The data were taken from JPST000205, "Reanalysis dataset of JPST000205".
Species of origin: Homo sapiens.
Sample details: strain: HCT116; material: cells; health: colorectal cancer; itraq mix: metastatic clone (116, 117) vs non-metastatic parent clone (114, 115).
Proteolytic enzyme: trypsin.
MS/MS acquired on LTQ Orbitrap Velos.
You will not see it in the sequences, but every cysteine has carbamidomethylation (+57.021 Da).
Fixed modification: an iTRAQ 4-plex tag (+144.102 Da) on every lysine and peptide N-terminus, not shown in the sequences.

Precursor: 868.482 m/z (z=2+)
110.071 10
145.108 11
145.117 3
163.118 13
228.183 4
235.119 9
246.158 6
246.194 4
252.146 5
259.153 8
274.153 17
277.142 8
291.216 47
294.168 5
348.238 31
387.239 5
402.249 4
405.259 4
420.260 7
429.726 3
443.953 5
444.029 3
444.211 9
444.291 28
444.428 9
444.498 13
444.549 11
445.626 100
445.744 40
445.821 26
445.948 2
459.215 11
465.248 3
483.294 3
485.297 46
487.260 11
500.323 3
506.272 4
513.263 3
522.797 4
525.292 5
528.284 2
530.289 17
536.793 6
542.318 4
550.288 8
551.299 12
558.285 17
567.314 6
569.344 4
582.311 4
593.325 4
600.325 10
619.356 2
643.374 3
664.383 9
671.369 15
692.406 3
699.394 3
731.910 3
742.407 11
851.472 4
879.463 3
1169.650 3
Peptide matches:
#1 EHRPHTAVLMEK [99%]
Modified residues: only the fixed ones
Calculated mass: 1734.9443 Da
Explained intensity: 23%
Cleavages seen: 7 of 11
Protein match: Tripartite motif-containing protein 26 (TRIM26, Q12899)
Organism: Homo sapiens
Order taken from the database: H2-R3, P4-A7
What each peak is:
110.071 10 <immonium H>
145.108 11 <tag ion>
145.117 3 <?>
163.118 13 <?>
228.183 4 <?>
235.119 9 <?>
246.158 6 <a1>
246.194 4 <?>
252.146 5 <?>
259.153 8 <?>
274.153 17 <b1>
277.142 8 <?>
291.216 47 <y1>
294.168 5 <?>
348.238 31 <?>
387.239 5 <?>
402.249 4 <y2-H2O>
405.259 4 <?>
420.260 7 <y2>
429.726 3 <?>
443.953 5 <?>
444.029 3 <?>
444.211 9 <?>
444.291 28 <?>
444.428 9 <?>
444.498 13 <?>
444.549 11 <?>
445.626 100 <?>
445.744 40 <?>
445.821 26 <?>
445.948 2 <?>
459.215 11 <?>
465.248 3 <?>
483.294 3 <?>
485.297 46 <?>
487.260 11 <b7++>
500.323 3 <?>
506.272 4 <internal PHTAV>
513.263 3 <?>
522.797 4 <?>
525.292 5 <?>
528.284 2 <b8-NH3++>
530.289 17 <?>
536.793 6 <b8++>
542.318 4 <?>
550.288 8 <b3-NH3>
551.299 12 <y3>
558.285 17 <?>
567.314 6 <b3>
569.344 4 <?>
582.311 4 <?>
593.325 4 <?>
600.325 10 <?>
619.356 2 <internal PHTAVL>
643.374 3 <?>
664.383 9 <?>
671.369 15 <?>
692.406 3 <?>
699.394 3 <?>
731.910 3 <y11++>
742.407 11 <?>
851.472 4 <?>
879.463 3 <?>
1169.650 3 <y9>